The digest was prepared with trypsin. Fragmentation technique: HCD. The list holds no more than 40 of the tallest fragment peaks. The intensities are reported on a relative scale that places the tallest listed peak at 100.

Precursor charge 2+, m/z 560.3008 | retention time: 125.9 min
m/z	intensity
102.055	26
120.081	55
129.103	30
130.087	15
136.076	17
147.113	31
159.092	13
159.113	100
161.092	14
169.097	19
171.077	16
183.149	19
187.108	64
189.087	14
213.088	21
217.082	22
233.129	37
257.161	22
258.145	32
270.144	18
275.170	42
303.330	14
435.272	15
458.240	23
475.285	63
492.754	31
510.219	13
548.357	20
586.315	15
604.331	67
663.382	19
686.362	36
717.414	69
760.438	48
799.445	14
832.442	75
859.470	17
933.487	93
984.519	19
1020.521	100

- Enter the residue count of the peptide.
  The peptide has 10 residues.

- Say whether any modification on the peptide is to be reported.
  Modifications to report: none.

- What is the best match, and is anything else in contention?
  VSTDLESIQK (high, 99%)

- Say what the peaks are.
  147.11 is y1, 275.17 is y2, 475.29 is y4, 604.33 is y5, 717.41 is y6, 832.44 is y7, 933.49 is y8, 1020.52 is y9, 187.11 is b2, 129.10 is y1-H2O, 130.09 is y1-NH3, 257.16 is y2-H2O, 258.15 is y2-NH3, 586.32 is y5-H2O, 458.24 is y8-H2O++, 169.10 is b2-H2O, 270.14 is b3-H2O, 159.11 is a2, 161.09 is internal ST-CO, 171.08 is internal ST-H2O, 189.09 is internal ST, 217.08 is internal TD, 102.06 is Imm-E

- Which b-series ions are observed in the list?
  b2.

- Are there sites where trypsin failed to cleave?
  None were missed.

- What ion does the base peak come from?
  m/z 159.113 = a2; the first 2 residues (VS), charge 1+, minus CO.